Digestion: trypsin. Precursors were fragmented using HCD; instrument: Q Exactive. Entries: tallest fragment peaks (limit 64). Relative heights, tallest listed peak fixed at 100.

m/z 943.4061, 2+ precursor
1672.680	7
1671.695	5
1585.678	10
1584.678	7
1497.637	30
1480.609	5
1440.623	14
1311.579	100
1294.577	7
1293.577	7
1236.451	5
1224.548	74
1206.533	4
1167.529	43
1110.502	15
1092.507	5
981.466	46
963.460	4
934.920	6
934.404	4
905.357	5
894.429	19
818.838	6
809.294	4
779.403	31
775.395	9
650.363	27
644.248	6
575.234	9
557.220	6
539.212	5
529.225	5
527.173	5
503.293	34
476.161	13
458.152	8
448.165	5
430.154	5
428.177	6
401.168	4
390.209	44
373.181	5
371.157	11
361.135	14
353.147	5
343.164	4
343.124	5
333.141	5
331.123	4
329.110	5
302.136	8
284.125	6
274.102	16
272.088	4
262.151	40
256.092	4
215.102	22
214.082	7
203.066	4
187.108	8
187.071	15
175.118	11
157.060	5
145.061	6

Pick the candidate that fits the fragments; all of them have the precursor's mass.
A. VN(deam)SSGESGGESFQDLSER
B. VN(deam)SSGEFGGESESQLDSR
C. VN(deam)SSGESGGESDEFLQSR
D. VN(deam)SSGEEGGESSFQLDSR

VN(deam)SSGESGGESDEFLQSR, listed as C.

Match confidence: 95%
Peak identities: y(1) at 175.118, y(2) at 262.151, y(3) at 390.209, y(4) at 503.293, y(5) at 650.363, y(6) at 779.403, y(7) at 894.429, y(8) at 981.466, y(9) at 1110.502, y(10) at 1167.529, y(11) at 1224.548, y(12) at 1311.579, y(13) at 1440.623, y(14) at 1497.637, y(15) at 1584.678, y(16) at 1671.695, b(2) at 215.102, b(3) at 302.136, b(6) at 575.234, b(10) at 905.357, b(13) at 1236.451, y(3)-NH3 at 373.181, y(8)-H2O at 963.460, y(9)-H2O at 1092.507, y(11)-H2O at 1206.533, y(12)-H2O at 1293.577, y(14)-NH3 at 1480.609, b(3)-H2O at 284.125, b(4)-H2O at 371.157, b(5)-H2O at 428.177, b(6)-H2O at 557.220, b(7)-H2O at 644.248, a(2) at 187.108, p-H2O²⁺ at 934.404, int. SG at 145.061, int. GE at 187.071, int. N(deam)S at 203.066, int. SGE-H2O at 256.092, int. SGE at 274.102, int. GESG at 331.123, int. SSGE at 361.135, y(12)-H2O iso1 at 1294.577, y(15) iso1 at 1585.678